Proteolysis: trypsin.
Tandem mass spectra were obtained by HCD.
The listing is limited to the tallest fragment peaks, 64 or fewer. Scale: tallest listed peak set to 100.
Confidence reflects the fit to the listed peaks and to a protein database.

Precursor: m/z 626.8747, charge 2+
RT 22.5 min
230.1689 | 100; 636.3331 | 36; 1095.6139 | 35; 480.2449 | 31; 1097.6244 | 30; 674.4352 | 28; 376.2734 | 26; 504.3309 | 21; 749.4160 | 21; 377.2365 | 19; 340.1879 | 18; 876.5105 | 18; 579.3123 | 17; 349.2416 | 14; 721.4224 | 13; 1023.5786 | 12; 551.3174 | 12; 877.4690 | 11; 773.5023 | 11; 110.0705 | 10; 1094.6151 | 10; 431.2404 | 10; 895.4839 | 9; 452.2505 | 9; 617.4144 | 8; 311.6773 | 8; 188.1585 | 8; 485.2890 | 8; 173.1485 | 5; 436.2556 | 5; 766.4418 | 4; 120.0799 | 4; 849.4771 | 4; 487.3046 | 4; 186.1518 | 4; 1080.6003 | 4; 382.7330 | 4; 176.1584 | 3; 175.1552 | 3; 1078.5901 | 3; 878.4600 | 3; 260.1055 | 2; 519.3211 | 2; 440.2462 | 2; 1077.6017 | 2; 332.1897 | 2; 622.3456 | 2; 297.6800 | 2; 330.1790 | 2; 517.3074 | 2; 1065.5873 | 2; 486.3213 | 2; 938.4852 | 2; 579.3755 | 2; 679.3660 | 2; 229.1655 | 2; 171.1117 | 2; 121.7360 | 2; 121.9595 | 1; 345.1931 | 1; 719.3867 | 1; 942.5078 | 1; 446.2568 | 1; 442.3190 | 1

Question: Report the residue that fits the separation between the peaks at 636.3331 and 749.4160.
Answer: The match is leucine or isoleucine (L/I): gap 113.0829, residue mass 113.0841.

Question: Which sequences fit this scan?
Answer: (tmt)-FCVGLQK(tmt)
Probability: 99%

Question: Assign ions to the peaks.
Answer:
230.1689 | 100 intact tag; 636.3331 | 36 b4+; 1095.6139 | 35 ?; 480.2449 | 31 b2+; 1097.6244 | 30 ?; 674.4352 | 28 y4+; 376.2734 | 26 y1+; 504.3309 | 21 y2+; 749.4160 | 21 b5+; 377.2365 | 19 b1+; 340.1879 | 18 ?; 876.5105 | 18 y6+; 579.3123 | 17 b3+; 349.2416 | 14 a1+; 721.4224 | 13 a5+; 1023.5786 | 12 ?; 551.3174 | 12 a3+; 877.4690 | 11 b6+; 773.5023 | 11 y5+; 110.0705 | 10 ?; 1094.6151 | 10 ?; 431.2404 | 10 ?; 895.4839 | 9 ?; 452.2505 | 9 a2+; 617.4144 | 8 y3+; 311.6773 | 8 ?; 188.1585 | 8 ?; 485.2890 | 8 ?; 173.1485 | 5 ?; 436.2556 | 5 ?; 766.4418 | 4 ?; 120.0799 | 4 imm(F); 849.4771 | 4 a6+; 487.3046 | 4 y2-NH3+; 186.1518 | 4 ?; 1080.6003 | 4 ?; 382.7330 | 4 ?; 176.1584 | 3 ?; 175.1552 | 3 ?; 1078.5901 | 3 ?; 878.4600 | 3 ?; 260.1055 | 2 int(CVG); 519.3211 | 2 ?; 440.2462 | 2 ?; 1077.6017 | 2 ?; 332.1897 | 2 ?; 622.3456 | 2 ?; 297.6800 | 2 ?; 330.1790 | 2 ?; 517.3074 | 2 ?; 1065.5873 | 2 ?; 486.3213 | 2 y2-H2O+; 938.4852 | 2 ?; 579.3755 | 2 ?; 679.3660 | 2 ?; 229.1655 | 2 ?; 171.1117 | 2 int(GL); 121.7360 | 2 ?; 121.9595 | 1 ?; 345.1931 | 1 ?; 719.3867 | 1 ?; 942.5078 | 1 ?; 446.2568 | 1 ?; 442.3190 | 1 ?

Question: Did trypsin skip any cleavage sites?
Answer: Count: 0.

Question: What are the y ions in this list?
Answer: y1, y2, y3, y4, y5 and y6.

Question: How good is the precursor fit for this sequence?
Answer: A theoretical m/z of 626.8780 puts the error at -5.3 ppm.

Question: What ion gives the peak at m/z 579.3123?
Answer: At m/z 579.3123 the ion is b3+, which denotes the first 3 residues (FCV), charge 1+.